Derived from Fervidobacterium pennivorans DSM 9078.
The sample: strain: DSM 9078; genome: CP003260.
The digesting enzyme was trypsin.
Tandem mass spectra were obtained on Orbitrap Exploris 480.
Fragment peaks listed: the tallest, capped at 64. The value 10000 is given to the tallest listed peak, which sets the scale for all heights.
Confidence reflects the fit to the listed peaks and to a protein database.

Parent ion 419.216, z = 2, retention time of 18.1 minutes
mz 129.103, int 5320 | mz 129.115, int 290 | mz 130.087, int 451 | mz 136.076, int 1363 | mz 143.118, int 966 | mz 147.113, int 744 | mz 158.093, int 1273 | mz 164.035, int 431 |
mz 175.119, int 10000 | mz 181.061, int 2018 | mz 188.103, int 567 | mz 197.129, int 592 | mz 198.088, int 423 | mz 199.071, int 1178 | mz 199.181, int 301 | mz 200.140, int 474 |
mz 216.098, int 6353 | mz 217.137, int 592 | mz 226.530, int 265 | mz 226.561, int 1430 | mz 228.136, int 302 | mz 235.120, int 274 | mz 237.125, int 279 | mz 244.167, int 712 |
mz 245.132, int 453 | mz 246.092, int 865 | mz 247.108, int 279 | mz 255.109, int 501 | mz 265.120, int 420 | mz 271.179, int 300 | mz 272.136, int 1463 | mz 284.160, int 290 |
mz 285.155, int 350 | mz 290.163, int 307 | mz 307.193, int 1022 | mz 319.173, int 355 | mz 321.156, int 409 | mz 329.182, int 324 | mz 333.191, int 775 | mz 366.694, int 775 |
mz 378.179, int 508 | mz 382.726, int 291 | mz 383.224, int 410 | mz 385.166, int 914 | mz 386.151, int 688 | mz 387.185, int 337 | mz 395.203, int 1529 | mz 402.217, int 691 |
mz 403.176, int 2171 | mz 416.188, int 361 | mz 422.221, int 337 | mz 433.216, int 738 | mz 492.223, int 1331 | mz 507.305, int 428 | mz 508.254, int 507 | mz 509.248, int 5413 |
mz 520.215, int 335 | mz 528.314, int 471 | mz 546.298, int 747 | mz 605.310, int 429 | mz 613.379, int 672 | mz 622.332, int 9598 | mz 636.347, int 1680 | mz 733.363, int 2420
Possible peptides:
1. SQINGYR, 90%
Elemental formula: C35H56N12O12
Intensity explained: 57%
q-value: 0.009
Protein's organism: Fervidobacterium pennivorans
Peak assignments:
129.115  Imm-R
136.076  Imm-Y
158.093  y1-NH3+
175.119  y1+
188.103  a2+
198.088  b2-H2O+
199.071  b2-NH3+
200.140  internal IN-CO
216.098  b2+
228.136  internal IN
285.155  internal ING
321.156  y2-NH3+
329.182  b3+
378.179  y3-NH3+
395.203  y3+
492.223  y4-NH3+
509.248  y4+
605.310  y5-NH3+
622.332  y5+
733.363  y6-NH3+